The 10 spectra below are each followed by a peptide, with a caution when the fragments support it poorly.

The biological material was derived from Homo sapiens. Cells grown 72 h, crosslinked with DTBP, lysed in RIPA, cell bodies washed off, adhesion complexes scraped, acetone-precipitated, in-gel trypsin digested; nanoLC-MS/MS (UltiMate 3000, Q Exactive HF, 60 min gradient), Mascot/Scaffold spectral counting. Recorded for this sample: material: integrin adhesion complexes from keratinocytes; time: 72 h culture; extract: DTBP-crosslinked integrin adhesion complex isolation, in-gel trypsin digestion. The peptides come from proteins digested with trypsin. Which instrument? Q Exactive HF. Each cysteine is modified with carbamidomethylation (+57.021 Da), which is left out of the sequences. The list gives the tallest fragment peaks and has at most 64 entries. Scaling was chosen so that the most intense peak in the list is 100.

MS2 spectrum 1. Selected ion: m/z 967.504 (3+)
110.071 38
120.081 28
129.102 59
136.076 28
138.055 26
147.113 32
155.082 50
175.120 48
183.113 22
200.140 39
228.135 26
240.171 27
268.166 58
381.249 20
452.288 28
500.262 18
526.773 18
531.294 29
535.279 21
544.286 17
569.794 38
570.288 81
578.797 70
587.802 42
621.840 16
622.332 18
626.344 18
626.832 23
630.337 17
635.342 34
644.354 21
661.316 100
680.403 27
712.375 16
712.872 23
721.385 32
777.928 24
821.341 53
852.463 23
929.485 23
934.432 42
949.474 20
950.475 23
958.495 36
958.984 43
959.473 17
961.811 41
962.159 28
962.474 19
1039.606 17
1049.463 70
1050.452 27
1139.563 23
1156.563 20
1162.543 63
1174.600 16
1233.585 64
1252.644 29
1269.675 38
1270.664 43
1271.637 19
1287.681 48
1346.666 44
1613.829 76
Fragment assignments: 110.071 [imm. H] | 129.102 [y1-H2O] | 147.113 [y1] | 155.082 [int PG] | 200.140 [a2] | 228.135 [b2] | 268.166 [int IPG] | 381.249 [int IPGI] | 452.288 [int PGILA] | 500.262 [b10-NH3++] | 535.279 [b11-H2O++] | 544.286 [b11++] | 578.797 [b12-H2O++] | 587.802 [b12++] | 622.332 [b6] | 635.342 [b13-H2O++] | 661.316 [y6] | 712.375 [b15-H2O++] | 712.872 [b15-NH3++] | 721.385 [b15++] | 777.928 [b16++] | 821.341 [y7] | 934.432 [y8] | 1049.463 [y9] | 1162.543 [y10] | 1174.600 [b12] | 1233.585 [y11] | 1269.675 [b13-H2O] | 1270.664 [b13-NH3] | 1287.681 [b13] | 1346.666 [y12] | 1613.829 [y15]
Candidate: QVASHVGLHSASIPGILALDLCPSDTNK (secure)
Calculated monoisotopic mass: 2899.4862 Da
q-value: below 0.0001

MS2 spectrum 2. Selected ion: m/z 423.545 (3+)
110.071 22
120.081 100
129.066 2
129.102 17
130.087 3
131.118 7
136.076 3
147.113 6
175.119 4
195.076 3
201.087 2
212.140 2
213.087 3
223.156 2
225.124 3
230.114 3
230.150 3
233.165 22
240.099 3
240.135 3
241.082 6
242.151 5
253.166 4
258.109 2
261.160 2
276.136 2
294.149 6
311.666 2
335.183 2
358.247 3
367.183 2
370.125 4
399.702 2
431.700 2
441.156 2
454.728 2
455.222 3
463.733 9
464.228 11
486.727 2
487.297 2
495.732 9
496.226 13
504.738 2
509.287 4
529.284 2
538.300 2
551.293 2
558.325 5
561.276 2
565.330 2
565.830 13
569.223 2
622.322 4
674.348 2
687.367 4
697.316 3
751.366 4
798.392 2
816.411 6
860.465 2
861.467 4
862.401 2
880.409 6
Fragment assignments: 120.081 [imm. F] | 129.102 [y1-H2O] | 130.087 [y1-NH3] | 147.113 [y1] | 201.087 [int EA] | 230.114 [int QE-CO] | 230.150 [y2-CH4SO] | 233.165 [a2] | 240.099 [int QE-H2O] | 242.151 [int LQ] | 258.109 [int QE] | 261.160 [b2] | 276.136 [y2-H2O] | 294.149 [y2] | 311.666 [y5++] | 358.247 [y3-CH4SO] | 367.183 [y6-H2O++] | 431.700 [y7-H2O++] | 495.732 [y8-H2O++] | 496.226 [y8-NH3++] | 504.738 [y8++] | 529.284 [y9-CH4SO++] | 558.325 [y5-CH4SO] | 561.276 [y9++] | 622.322 [y5] | 687.367 [y6-CH4SO] | 751.366 [y6] | 816.411 [y7-CH4SO] | 862.401 [y7-H2O] | 880.409 [y7]
Candidate: FLQEEAEKM[Oxidation]K (secure)
Calculated monoisotopic mass: 1267.6118 Da
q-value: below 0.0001

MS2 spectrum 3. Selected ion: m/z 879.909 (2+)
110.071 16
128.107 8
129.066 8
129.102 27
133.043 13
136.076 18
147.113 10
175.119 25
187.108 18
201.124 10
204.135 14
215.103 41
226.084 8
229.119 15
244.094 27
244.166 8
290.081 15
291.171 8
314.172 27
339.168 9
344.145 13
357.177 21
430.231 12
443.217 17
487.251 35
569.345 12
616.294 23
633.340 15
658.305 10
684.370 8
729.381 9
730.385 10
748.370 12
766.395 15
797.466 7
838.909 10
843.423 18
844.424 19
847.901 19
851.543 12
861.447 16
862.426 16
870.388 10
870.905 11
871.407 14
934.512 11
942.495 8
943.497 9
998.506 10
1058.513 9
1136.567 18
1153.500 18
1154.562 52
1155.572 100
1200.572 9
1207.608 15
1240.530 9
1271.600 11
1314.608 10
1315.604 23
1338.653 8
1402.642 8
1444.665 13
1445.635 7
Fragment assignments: 110.071 [imm. H] | 175.119 [y1] | 226.084 [b2-H2O] | 244.094 [b2] | 339.168 [b3-H2O] | 357.177 [b3] | 569.345 [y5-CH4SO] | 633.340 [y5] | 684.370 [y6-CH4SO] | 748.370 [y6] | 843.423 [y7-H2O] | 844.424 [y7-NH3] | 861.447 [y7] | 870.905 [parent-H2O++] | 871.407 [parent-NH3++] | 934.512 [y8-CH4SO] | 998.506 [y8] | 1136.567 [y10-CH4SO] | 1200.572 [y10] | 1207.608 [y11-CH4SO] | 1271.600 [y11] | 1338.653 [y12-CH4SO] | 1402.642 [y12]
Candidate: ENLMASDHLDTPM[Oxidation]LR (secure)
Calculated monoisotopic mass: 1757.8077 Da
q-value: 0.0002

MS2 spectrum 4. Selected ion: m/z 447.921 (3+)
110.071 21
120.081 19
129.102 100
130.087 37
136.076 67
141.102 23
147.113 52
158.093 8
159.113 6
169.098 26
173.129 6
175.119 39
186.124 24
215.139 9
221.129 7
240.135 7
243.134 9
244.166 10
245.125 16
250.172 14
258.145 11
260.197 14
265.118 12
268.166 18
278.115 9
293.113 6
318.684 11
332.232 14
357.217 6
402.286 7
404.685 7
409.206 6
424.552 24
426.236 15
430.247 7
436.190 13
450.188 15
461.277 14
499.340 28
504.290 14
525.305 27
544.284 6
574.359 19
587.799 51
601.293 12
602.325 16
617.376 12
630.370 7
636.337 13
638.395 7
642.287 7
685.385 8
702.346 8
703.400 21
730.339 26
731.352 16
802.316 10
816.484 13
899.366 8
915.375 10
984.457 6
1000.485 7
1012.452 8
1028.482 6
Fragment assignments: 158.093 [y1-NH3] | 175.119 [y1] | 250.172 [y4++] | 402.286 [y3] | 499.340 [y4] | 601.293 [b5] | 702.346 [a6] | 730.339 [b6]
Candidate: SRVEEELPKVR (probable)
Calculated monoisotopic mass: 1340.7412 Da
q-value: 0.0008

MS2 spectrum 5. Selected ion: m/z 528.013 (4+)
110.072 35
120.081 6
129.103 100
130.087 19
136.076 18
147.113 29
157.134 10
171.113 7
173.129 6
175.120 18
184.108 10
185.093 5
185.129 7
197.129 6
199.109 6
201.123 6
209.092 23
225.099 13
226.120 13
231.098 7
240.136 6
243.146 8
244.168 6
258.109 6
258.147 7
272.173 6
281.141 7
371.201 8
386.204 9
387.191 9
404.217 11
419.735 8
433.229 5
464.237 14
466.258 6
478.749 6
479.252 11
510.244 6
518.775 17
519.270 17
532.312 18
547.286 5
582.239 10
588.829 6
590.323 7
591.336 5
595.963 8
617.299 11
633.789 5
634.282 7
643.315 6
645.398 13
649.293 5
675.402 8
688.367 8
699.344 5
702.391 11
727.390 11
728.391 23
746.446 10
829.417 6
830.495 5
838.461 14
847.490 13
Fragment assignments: 110.072 [imm. H] | 129.103 [y1-H2O] | 130.087 [y1-NH3] | 136.076 [imm. Y] | 147.113 [y1] | 226.120 [b2-NH3] | 243.146 [b2] | 258.147 [y2-H2O] | 371.201 [b3] | 386.204 [y3-H2O] | 387.191 [y3-NH3] | 404.217 [y3] | 532.312 [y4] | 582.239 [b9++] | 588.829 [y10++] | 645.398 [y5] | 649.293 [b5] | 746.446 [y6] | 847.490 [y7]
Candidate: NKQYDM[Oxidation]HTEVTTLKQEK (secure)
Calculated monoisotopic mass: 2108.0208 Da
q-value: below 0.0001

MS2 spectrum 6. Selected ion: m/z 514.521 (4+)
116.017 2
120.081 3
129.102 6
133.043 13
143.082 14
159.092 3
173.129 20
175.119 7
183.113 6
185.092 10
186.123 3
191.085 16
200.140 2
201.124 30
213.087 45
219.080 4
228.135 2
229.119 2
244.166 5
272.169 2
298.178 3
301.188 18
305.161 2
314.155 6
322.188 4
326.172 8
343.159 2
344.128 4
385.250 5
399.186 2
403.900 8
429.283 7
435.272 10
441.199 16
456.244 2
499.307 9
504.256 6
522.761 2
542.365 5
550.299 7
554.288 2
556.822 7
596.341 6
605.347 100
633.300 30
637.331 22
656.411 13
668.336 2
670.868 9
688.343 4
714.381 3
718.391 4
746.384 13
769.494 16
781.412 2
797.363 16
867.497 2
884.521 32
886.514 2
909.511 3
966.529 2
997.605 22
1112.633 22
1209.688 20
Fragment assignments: 159.092 [imm. W] | 175.119 [y1] | 186.123 [a2] | 522.761 [y9++]
Candidate: NVTGILWNLSSSDHLKDR (uncertain)

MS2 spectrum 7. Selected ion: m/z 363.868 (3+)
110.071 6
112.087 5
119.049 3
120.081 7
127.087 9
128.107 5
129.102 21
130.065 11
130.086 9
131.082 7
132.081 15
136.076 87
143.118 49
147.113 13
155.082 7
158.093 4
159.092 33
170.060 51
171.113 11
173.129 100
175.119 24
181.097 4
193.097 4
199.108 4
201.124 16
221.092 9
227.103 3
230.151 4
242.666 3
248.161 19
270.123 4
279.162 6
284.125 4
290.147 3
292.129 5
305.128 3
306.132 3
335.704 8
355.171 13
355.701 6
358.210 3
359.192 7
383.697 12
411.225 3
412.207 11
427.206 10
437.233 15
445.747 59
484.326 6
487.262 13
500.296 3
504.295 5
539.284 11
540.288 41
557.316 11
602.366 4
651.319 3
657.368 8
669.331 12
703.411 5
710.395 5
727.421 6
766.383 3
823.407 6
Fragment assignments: 110.071 [imm. H] | 112.087 [imm. R-NH3] | 158.093 [y1-NH3] | 175.119 [y1] | 355.701 [y7++] | 437.233 [b4] | 710.395 [y7]
Candidate: NHKGGVPPQR (uncertain)

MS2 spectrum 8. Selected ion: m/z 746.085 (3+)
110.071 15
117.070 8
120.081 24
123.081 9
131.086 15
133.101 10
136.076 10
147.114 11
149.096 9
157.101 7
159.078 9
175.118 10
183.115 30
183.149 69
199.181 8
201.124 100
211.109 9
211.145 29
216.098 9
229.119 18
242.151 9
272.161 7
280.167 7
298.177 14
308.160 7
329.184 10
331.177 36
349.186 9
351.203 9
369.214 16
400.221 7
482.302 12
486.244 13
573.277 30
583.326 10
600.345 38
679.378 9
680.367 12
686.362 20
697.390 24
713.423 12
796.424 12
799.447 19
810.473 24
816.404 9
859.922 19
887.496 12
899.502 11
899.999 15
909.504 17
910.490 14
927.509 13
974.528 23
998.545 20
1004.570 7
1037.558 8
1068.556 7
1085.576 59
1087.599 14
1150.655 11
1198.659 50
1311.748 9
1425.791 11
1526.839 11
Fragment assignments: none made
Candidate: no peptide assigned

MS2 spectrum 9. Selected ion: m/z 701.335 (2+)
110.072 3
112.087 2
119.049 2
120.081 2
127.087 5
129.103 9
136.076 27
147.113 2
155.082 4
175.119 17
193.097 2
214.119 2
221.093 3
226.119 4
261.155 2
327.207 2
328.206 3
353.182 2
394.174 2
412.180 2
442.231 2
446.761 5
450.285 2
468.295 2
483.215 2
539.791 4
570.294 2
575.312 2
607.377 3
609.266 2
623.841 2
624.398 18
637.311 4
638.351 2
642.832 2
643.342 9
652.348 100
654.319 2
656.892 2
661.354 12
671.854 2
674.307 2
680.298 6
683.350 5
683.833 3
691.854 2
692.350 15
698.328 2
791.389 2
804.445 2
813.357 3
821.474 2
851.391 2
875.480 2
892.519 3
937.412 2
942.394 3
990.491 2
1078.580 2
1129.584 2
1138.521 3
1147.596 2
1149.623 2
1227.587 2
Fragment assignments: none made
Candidate: no peptide assigned

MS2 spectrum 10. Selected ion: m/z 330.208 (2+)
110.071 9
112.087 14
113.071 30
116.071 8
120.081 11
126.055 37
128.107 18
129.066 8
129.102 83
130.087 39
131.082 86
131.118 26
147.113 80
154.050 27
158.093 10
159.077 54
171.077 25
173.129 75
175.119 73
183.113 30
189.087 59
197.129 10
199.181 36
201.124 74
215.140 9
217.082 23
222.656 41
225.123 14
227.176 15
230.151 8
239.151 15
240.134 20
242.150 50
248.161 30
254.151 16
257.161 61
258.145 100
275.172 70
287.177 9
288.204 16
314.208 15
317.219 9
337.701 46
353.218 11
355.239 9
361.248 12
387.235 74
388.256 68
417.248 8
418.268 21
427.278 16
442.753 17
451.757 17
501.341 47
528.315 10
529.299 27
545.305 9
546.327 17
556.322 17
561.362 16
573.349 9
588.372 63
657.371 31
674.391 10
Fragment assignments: none made
Candidate: unidentified